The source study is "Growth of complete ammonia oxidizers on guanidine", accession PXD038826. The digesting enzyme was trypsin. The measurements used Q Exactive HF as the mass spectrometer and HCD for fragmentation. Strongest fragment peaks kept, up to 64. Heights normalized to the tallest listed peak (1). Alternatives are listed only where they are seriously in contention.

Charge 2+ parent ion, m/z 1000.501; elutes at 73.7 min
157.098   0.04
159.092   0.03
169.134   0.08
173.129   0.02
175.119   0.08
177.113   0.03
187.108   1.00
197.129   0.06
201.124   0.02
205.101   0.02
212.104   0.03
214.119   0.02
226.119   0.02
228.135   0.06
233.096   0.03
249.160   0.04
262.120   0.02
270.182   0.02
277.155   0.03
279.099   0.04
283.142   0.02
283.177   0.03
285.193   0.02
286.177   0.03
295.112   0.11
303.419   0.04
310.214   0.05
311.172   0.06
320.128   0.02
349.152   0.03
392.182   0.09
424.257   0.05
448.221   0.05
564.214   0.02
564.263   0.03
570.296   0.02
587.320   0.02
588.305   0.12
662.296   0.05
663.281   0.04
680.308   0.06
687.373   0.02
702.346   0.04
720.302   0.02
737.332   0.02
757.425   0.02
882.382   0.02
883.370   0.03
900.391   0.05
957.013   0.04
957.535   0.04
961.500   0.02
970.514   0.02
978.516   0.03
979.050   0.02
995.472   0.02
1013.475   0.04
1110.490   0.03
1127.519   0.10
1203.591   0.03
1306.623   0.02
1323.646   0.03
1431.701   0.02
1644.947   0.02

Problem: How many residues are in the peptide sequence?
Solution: 18 residues long.

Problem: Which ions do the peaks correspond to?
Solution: 187.108 (y2); 588.305 (int(PVLYD)); 1127.519 (b10); 392.182 (int(LYD)); 169.134 (int(PV-CO)); 197.129 (int(PV)); 680.308 (b6); 311.172 (int(NPV)); 228.135 (int(IN)); 424.257 (int(INPV)); 662.296 (b6-H2O); 900.391 (b8); 448.221 (int(SFNV)); 310.214 (int(PVL)); 279.099 (int(YD)); 1013.475 (b9); 663.281 (b6-NH3); 157.098 (int(VG)); 249.160 (int(YI-CO)); 233.096 (b2); 564.263 (y5); 212.104 (int(NP)); 286.177 (y3); 1110.490 (b10-NH3); 349.152 (int(SFN)); 883.370 (b8-NH3); 1323.646 (b12); 277.155 (int(YI)); 882.382 (b8-H2O); 995.472 (b9-H2O); 687.373 (int(PVLYDV)); 214.119 (int(NV)); 564.214 (b5-NH3); 205.101 (a2); 262.120 (int(FN)); 320.128 (b3); 1306.623 (b12-NH3); 720.302 (b7-NH3); 737.332 (b7)

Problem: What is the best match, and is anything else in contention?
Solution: TMSFNVGYINPVLYDVPA
Confidence: 0.99

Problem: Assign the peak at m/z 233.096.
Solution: The ion at m/z 233.096 is b2, corresponding to the first 2 residues (TM), charge 1+.